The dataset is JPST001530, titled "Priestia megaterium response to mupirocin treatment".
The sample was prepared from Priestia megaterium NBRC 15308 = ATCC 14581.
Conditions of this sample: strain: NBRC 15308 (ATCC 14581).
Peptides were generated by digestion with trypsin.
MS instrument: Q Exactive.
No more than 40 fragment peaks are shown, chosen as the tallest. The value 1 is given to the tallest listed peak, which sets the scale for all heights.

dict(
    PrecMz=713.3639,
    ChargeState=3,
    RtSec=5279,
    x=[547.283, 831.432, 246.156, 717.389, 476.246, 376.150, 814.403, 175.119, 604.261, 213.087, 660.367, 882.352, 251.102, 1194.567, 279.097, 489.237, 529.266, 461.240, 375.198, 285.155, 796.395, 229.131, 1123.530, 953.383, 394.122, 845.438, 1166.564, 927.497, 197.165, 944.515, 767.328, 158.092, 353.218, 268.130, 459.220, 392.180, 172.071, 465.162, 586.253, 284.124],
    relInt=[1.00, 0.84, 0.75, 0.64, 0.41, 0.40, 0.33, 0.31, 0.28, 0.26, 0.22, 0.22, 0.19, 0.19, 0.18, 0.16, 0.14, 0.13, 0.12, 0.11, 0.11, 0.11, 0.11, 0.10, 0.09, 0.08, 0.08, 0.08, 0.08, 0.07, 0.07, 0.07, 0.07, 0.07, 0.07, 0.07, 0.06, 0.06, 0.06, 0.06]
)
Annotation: y(1)-NH3 (158.092); internal NG (172.071); y(1) (175.119); internal PD (213.087); y(2)-NH3 (229.131); y(2) (246.156); internal DY-CO (251.102); internal DY (279.097); internal ING (285.155); y(3) (375.198); internal PDY (376.150); internal DYI (392.180); internal DYD (394.122); y(4)-NH3 (459.220); internal DYDA (465.162); y(4) (476.246); internal IPDY (489.237); y(5) (547.283); internal PDYID (604.261); y(6) (660.367); y(7) (717.389); internal PDYIDY (767.328); b(14)++ (796.395); y(8)-NH3 (814.403); y(8) (831.432); b(7) (845.438); y(9)-NH3 (927.497); y(9) (944.515); b(9) (1123.530); a(10) (1166.564); b(10) (1194.567)
What it could be: {"KIPDYIDYDAINGLATEAR": "99%"}
Molecular formula: C95H148N24O32; Calculated mass: 2137.0691 Da; Share of listed intensity explained: 89%; Cleavages seen: 11 of 18; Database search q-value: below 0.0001; From protein: tRNA uridine 5-carboxymethylaminomethyl modification enzyme MnmG (gidA, A0A0B6AUX7); Observed mass: 2137.070 Da